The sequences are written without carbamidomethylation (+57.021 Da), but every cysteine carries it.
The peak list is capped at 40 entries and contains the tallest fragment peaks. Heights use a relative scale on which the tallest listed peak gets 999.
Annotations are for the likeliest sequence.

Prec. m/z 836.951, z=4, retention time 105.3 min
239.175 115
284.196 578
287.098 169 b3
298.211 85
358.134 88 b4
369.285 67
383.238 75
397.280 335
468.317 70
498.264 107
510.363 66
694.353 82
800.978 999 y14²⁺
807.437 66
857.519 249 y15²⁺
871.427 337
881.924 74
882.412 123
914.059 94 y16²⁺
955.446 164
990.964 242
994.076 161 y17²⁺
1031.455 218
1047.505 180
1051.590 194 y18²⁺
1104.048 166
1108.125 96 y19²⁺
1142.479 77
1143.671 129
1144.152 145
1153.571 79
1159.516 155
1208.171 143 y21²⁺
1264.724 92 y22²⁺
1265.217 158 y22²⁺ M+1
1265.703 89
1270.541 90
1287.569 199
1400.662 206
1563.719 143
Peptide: DGNASGTTLLEALDCILPPTRPTDKPLRLPL [good]
Molecular formula: C146H246N40O47S
Monoisotopic mass: 3343.7810 Da
Precursor neutral mass: 3343.775 Da

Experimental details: Species: Homo sapiens. The sample: material: lung tissue; clinical group: lung adenocarcinoma tumor; method: nanoLC-MS/MS, Q Exactive Plus, data-dependent, label-free. MS2 fragmentation method: HCD.